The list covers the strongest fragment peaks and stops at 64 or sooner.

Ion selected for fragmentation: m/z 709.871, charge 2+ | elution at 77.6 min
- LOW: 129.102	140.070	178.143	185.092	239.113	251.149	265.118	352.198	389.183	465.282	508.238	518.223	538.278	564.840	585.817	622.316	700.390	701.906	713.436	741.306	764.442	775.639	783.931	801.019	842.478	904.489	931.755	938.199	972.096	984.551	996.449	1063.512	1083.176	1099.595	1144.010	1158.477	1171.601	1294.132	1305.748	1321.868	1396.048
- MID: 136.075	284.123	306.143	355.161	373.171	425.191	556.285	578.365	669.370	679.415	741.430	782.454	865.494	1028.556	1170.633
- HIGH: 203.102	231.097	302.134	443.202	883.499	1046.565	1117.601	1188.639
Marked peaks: [(306.143, "y2 +TW"), (443.202, "y3 +H"), (556.285, "y4 +L"), (669.370, "y5 +L"), (782.454, "y6 +L"), (883.499, "y7 +T"), (1046.565, "y8 +Y"), (1117.601, "y9 +A"), (1188.639, "y10 +A"), (231.097, "b2 +TE"), (302.134, "b3 +A"), (373.171, "b4 +A"), (425.191, "y3-H2O"), (538.278, "y4-H2O"), (764.442, "y6-H2O"), (865.494, "y7-H2O"), (1028.556, "y8-H2O"), (1099.595, "y9-H2O"), (1170.633, "y10-H2O"), (585.817, "y10-H2O²⁺"), (284.123, "b3-H2O"), (355.161, "b4-H2O"), (518.223, "b5-H2O"), (203.102, "a2"), (239.113, "HT internal"), (251.149, "LH internal"), (265.118, "YT internal"), (352.198, "LHT internal"), (465.282, "LLHT internal"), (136.075, "immonium Y")]
Plausible peptides:
#1 TEAAYTLLLHTW	almost certain, 99%
Elemental formula: C67H99N15O19; Share of listed intensity explained: 80%; Backbone bonds with an ion: 9 of 11; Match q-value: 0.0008; Protein match: Dedicator of cytokinesis protein 2 (DOCK2, Q92608); Neutral mass: 1417.727 Da

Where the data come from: The sample under study is from Homo sapiens. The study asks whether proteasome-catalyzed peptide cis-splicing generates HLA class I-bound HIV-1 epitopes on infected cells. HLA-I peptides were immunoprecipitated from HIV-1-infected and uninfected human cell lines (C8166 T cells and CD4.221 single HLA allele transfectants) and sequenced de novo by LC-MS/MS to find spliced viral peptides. The sample: strain: C8166; material: T cell line cells; treatment: HIV-1 IIIB infection; extract: HLA class I-bound peptides (W6/32 immunoprecipitation). No enzymatic digestion preceded the measurement of these peptides. The instrument in this experiment was Orbitrap Fusion Lumos.